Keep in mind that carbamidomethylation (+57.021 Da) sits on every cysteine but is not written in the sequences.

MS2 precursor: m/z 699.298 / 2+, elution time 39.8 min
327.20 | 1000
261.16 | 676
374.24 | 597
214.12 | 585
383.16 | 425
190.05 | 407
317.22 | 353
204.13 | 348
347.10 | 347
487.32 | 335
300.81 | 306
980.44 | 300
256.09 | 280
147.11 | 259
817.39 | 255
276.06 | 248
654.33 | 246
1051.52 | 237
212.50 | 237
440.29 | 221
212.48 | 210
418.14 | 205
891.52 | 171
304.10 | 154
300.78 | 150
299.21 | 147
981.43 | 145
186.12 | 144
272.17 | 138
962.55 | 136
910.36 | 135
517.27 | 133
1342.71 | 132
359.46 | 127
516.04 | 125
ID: DCAAYYHASSPR - near certain
PTMs: only the fixed ones
Elemental formula: C59H84N18O20S
Bonds covered: 7 of 11
Source protein: Protein ABHD1 (Abhd1, Q5RK23)
Organism: Rattus norvegicus
Order not shown by the fragments: D1-C2, A8-S10, P11-R12
Annotated peaks:
272.17	y2
517.27	y5
654.33	y6
817.39	y7
980.44	y8
1051.52	y9
276.06	b2
347.10	b3
418.14	b4

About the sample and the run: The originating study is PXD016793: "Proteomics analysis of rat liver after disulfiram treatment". The sample was sourced from Rattus norvegicus. Experimental condition: strain: Sprague-Dawley; material: liver; treatment: disulfiram; dose: 100 mg/kg body weight; medium: standard diet; time: 12 weeks. The digestion used trypsin. For these measurements the instrument was Q Exactive and fragmentation was done by HCD.